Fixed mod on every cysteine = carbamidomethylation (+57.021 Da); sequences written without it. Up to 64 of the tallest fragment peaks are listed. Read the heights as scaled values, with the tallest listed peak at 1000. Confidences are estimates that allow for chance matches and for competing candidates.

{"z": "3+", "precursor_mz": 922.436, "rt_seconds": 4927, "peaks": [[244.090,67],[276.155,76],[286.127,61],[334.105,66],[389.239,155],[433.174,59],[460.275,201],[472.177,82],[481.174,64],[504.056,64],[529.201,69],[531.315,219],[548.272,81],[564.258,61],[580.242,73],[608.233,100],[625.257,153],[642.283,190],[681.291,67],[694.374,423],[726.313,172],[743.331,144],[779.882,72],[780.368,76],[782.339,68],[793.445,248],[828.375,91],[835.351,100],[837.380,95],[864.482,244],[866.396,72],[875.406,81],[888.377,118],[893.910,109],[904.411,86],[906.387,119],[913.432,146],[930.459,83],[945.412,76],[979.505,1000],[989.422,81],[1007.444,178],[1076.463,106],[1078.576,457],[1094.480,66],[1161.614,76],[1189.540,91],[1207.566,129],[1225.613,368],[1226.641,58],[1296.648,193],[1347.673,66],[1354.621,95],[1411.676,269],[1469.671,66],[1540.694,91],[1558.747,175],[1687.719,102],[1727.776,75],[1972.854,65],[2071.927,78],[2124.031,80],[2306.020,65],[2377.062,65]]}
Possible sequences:
  DQNNGLTYTSLFDAM[Oxidation]VDAVYAALEK, 99%
Cleavages seen: 21 of 24; Neutral mass: 2764.286 Da
Identified fragments: 276.155 [y2], 389.239 [y3], 460.275 [y4], 531.315 [y5], 694.374 [y6], 793.445 [y7], 864.482 [y8], 979.505 [y9], 1078.576 [y10], 1225.613 [y11], 1296.648 [y12], 1411.676 [y13], 1558.747 [y14], 779.882 [y14 2+], 930.459 [y17 2+], 2124.031 [y19], 244.090 [b2], 472.177 [b4], 529.201 [b5], 642.283 [b6], 743.331 [b7], 906.387 [b8], 1007.444 [b9], 1094.480 [b10], 1207.566 [b11], 1354.621 [b12], 1469.671 [b13], 1540.694 [b14], 1687.719 [b15], 1972.854 [b18], 2071.927 [b19], 2306.020 [b21], 2377.062 [b22], 1161.614 [y11-CH4SO], 1347.673 [y13-CH4SO], 625.257 [b6-NH3], 726.313 [b7-NH3], 888.377 [b8-H2O], 989.422 [b9-H2O], 1076.463 [b10-H2O], 1189.540 [b11-H2O], 334.105 [internal-DAM[Oxidation]], 433.174 [internal-DAM[Oxidation]V], 481.174 [internal-FDAM[Oxidation]]

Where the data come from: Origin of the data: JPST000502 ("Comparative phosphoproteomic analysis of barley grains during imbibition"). The study asks how after-ripening, which reduces grain dormancy, changes phosphosignaling in barley embryos during water imbibition. Freshly harvested and after-ripened half-grains were imbibed for 0, 1, 3 and 10 h, and the phosphoproteomes of the dissected embryos were compared. Digestion protease: trypsin. The mass spectrometer was TripleTOF 5600.